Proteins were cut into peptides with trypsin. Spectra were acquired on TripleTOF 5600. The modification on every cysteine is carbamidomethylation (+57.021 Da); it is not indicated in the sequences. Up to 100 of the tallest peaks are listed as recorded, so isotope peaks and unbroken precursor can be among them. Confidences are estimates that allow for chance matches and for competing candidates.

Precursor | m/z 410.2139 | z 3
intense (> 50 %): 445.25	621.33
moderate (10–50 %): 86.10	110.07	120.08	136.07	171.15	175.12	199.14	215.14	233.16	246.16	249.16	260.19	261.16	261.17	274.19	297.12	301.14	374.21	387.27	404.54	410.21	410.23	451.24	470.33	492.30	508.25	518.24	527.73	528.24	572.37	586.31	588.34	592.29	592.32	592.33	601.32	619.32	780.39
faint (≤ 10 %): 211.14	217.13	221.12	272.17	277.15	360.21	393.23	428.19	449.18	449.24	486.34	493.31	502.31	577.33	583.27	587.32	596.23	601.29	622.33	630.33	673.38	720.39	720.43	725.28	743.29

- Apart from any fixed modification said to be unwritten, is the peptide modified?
  No, none to report.

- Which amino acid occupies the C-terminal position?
  Residue: arginine (R).

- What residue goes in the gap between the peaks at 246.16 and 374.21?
  The distance between the peaks is 128.05, which fits the residue mass of glutamine (Q), 128.06.

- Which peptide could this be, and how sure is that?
  YITASTFAQAR
Estimated probability: 0.99

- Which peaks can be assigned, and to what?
    445.25 y4
  120.08 F immonium
  374.21 y3
  86.10 L/I immonium
  249.16 a2
  136.07 Y immonium
  410.21 parent+++
  175.12 y1
  780.39 y7
  592.32 y5
  246.16 y2
  404.54 parent-NH3+++
  449.24 b4
  277.15 b2

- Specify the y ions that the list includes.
  y1, y2, y3, y4, y5 and y7.

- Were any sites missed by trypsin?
  No missed cleavages.

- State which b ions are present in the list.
  b2 and b4.